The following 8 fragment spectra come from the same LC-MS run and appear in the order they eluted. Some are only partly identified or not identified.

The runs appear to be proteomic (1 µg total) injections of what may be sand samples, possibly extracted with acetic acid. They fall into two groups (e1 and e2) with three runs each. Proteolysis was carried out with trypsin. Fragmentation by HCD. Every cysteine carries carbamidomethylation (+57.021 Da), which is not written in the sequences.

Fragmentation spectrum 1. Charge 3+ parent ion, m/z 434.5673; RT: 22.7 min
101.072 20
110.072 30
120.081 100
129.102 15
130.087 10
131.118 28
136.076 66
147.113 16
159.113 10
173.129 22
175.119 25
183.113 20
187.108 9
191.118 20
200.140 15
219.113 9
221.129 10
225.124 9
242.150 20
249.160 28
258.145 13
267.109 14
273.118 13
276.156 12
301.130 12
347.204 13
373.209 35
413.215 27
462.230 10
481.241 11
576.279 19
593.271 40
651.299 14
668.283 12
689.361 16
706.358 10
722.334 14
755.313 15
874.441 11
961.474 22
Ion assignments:
147.113  y(1)+ +K
276.156  y(2)+ +E
413.215  y(3)+ +H
576.279  y(4)+ +Y
689.361  y(5)+ +L
874.441  y(7)+ +GQ
961.474  y(8)+ +S
481.241  y(8)++
242.150  b(2)+ +IQ
129.102  y(1)-H2O+
130.087  y(1)-NH3+
258.145  y(2)-H2O+
225.124  b(2)-NH3+
273.118  int. SGQ
101.072  immonium Q
110.072  immonium H
136.076  immonium Y
Peptide call: IQVSGQLYHEK
Conf.: 0.99
PTMs: none | Matched intensity: 40%
Another precursor seems to contribute: YLMDATR (2+), giving y(1)+ 175.119, y(3)+ 347.204, y(4)+ 462.230, y(5)+ 593.271, y(6)+ 706.358

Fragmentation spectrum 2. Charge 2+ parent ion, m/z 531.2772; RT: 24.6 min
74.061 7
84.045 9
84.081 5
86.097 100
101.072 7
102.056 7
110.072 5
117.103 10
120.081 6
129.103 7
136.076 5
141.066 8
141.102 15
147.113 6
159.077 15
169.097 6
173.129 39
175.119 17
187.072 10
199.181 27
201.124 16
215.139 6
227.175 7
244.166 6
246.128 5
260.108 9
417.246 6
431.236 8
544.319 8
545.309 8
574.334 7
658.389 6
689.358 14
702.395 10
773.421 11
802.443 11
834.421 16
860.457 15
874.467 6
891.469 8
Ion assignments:
175.119  y(1)+ +R
574.334  y(6)+
689.358  y(7)+ +D
802.443  y(8)+ +I
260.108  b(2)+ +VC
86.097  immonium L/I
Peptide call: VCIDSAVAAR
Conf.: 0.90
PTMs: only the fixed ones | Matched intensity: 32%
Another precursor seems to contribute: GETDLQLER (2+), giving b(2)+ 187.072, y(3)+ 417.246, y(4)+ 545.309, y(5)+ 658.389, y(6)+ 773.421, y(7)+ 874.467

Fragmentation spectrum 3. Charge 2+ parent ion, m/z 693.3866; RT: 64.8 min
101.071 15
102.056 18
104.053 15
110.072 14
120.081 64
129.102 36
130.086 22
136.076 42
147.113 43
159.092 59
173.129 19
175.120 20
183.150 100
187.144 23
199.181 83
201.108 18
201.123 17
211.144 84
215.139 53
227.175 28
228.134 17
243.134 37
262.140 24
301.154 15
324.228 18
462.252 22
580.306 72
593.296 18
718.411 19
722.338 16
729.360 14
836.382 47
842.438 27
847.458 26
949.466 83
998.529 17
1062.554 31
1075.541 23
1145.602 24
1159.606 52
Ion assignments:
147.113  y(1)+ +K
262.140  y(2)+ +D
462.252  y(4)+ +SI
593.296  y(5)+ +M
722.338  y(6)+ +E
836.382  y(7)+ +N
949.466  y(8)+ +L
1062.554  y(9)+ +L
1159.606  y(10)+ +P
580.306  y(10)++
227.175  b(2)+ +IL
324.228  b(3)+ +P
129.102  y(1)-H2O+
130.086  y(1)-NH3+
199.181  a(2)+
173.129  int. SI-CO
183.150  int. LP-CO
201.123  int. SI
211.144  int. LP
228.134  int. LN
102.056  immonium E
104.053  immonium M
Peptide call: ILPLLNEMSIDK
Conf.: 0.90
PTMs: none | Matched intensity: 63%
Another precursor seems to contribute: IEFGVLNSFAYK (2+), giving b(2)+ 243.134, y(6)+ 729.360, y(7)+ 842.438, y(9)+ 998.529, y(10)+ 1145.602

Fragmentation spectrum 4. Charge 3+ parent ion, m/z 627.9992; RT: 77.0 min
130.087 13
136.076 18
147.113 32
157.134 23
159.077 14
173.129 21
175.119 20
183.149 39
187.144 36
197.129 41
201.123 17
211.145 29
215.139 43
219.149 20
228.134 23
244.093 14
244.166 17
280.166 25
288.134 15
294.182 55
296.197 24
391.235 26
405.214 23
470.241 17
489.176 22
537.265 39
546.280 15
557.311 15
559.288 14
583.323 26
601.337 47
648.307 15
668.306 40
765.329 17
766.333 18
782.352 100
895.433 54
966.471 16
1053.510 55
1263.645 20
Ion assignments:
147.113  y(1)+ +K
294.182  y(2)+ +F
537.265  y(4)+ +NE
668.306  y(5)+ +M
782.352  y(6)+ +N
895.433  y(7)+ +L
966.471  y(8)+ +A
1053.510  y(9)+ +S
1263.645  y(11)+ +PL
215.139  b(2)+ +LT
130.087  y(1)-NH3+
405.214  y(3)-H2O+
765.329  y(6)-NH3+
197.129  b(2)-H2O+
296.197  b(3)-H2O+
601.337  b(6)-H2O+
187.144  a(2)+
159.077  int. GT
173.129  int. TV-CO
183.149  int. PL-CO
201.123  int. TV
211.145  int. PL
228.134  int. LN
244.093  int. NE
489.176  int. NMNE
Peptide call: LTVFGTPLSALNMNEFK
Conf.: 0.99
PTMs: none | Matched intensity: 75%

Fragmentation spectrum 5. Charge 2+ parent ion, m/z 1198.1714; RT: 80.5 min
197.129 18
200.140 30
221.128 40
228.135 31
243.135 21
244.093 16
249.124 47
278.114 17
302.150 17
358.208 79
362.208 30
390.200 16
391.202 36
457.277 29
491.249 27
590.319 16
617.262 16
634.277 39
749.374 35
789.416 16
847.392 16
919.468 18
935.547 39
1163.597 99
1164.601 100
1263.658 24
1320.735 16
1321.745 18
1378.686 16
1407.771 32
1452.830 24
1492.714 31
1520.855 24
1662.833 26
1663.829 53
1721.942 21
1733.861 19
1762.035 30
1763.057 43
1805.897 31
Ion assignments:
358.208  y(3)+ +PNK
457.277  y(4)+ +V
1452.830  y(14)+
1762.035  y(17)+ +PVI
228.135  b(2)+ +NL
391.202  b(3)+ +Y
634.277  b(5)+ +NE
617.262  b(5)-NH3+
200.140  a(2)+
Peptide call: NLYNEPVIATVDGLNLIVVPNK
Conf.: 0.90
PTMs: none | Matched intensity: 25%
Another precursor seems to contribute: TFLEVAAGIDDVPFGISTEDAVK (2+), giving b(2)+ 249.124, b(3)+ 362.208, b(4)+ 491.249, b(5)+ 590.319, b(8)+ 789.416, y(9)+ 919.468, y(11)+ 1163.597, y(14)+ 1492.714, y(17)+ 1733.861

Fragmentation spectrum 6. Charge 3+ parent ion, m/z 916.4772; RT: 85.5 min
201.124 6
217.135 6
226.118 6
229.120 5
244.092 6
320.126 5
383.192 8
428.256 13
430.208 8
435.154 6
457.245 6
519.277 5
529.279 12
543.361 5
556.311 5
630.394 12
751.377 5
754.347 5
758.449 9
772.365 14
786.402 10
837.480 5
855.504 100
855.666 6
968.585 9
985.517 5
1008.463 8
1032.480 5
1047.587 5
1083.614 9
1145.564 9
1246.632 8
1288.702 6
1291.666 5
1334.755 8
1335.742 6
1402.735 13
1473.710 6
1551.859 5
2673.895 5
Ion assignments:
543.361  y(5)+
630.394  y(6)+ +S
758.449  y(7)+ +Q
855.504  y(8)+ +P
428.256  y(8)++
968.585  y(9)+ +I
1083.614  y(10)+ +D
1402.735  y(13)+ +DGF
244.092  b(3)+ +DGA
772.365  b(8)+
1032.480  b(10)+ +PY
1145.564  b(11)+ +L
754.347  b(8)-H2O+
201.124  int. TV
226.118  int. PQ
229.120  int. DI
320.126  int. DGF
430.208  int. PFGQ
435.154  int. DGFD
529.279  int. PFGQV
Peptide call: DGAPFGQVPYLTVDGFDIPQSAAIIR
Conf.: 0.90
PTMs: none | Matched intensity: 67%

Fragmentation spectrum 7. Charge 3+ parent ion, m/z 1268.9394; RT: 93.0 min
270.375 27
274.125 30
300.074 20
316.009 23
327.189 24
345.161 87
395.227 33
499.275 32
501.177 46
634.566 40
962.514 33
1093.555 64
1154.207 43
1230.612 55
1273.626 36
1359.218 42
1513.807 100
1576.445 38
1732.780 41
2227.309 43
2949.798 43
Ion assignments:
395.227  y(3)+ +FTK
1093.555  y(10)+
1230.612  y(11)+ +H
1513.807  y(14)+ +GLL
274.125  b(2)+ +CL
345.161  b(3)+ +A
501.177  int. PDCQ
Peptide call: CLAPDCQMGGLGCDNMTVVLVGLLHGQSPDTLFTK
Conf.: 0.60

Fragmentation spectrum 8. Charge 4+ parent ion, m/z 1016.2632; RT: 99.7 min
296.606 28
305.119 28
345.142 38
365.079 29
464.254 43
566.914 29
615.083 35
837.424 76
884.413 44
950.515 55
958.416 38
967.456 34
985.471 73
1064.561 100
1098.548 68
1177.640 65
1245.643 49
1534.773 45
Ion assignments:
464.254  y(4)+
837.424  y(7)+ +EML
950.515  y(8)+ +L
1064.561  y(9)+ +N
1177.640  y(10)+ +I
884.413  b(8)+
985.471  b(9)+ +T
1098.548  b(10)+ +L
1245.643  b(11)+ +F
967.456  b(9)-H2O+
345.142  int. TDQ
Peptide call: ERDPATVDTLFLDNAEDGQIGGLTDQLINLEMLSMVK
Conf.: 0.60